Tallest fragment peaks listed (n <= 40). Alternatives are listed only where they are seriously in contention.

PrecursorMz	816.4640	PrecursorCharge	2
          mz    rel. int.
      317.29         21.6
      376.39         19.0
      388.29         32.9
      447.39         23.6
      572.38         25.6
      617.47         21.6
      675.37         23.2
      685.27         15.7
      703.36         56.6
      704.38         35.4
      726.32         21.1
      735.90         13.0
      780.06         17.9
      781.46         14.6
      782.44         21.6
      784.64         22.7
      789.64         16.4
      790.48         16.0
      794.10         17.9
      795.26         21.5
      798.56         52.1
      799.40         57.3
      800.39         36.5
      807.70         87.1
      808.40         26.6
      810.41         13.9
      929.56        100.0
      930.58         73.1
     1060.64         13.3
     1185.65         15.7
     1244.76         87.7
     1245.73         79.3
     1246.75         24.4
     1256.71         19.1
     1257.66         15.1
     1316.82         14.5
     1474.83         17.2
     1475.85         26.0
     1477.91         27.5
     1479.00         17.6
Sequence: (+229.16)-SAPSMPSQGLAK(+229.16)
Confidence: confident, 99%
Mods: a TMT 6/10/11-plex tag on the N-terminus and a TMT 6/10/11-plex tag on K12 | Intensity explained: 60% | Cleavages seen: 7 of 11
Fragment matches: b(1) = 317.29 | y(1) = 376.39 | b(2) = 388.29 | y(2) = 447.39 | b(4) = 572.38 | y(4) = 617.47 | a(5) = 675.37 | b(5)-H2O = 685.27 | b(5) = 703.36 | b(6)-H2O = 782.44 | parent-H2O++ = 807.70 | y(7) = 929.56 | y(7) iso1 = 930.58 | y(8) = 1060.64 | b(10) = 1185.65 | y(10) = 1244.76 | y(10) iso1 = 1245.73 | b(11) = 1256.71 | b(11) iso1 = 1257.66

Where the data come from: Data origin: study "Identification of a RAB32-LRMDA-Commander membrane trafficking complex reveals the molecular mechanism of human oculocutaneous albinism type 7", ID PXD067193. The sample is from Homo sapiens. Conditions of this sample: material: GFP-trap pulldown from cultured cells; treatment: GFP-trap pull-down; method: TMT 10plex, high-pH fractionated, SPS-MS3, Proteome Discoverer result file. The proteins had been digested by trypsin. Acquired with CID fragmentation. Fragment tolerance: 0.5 m/z.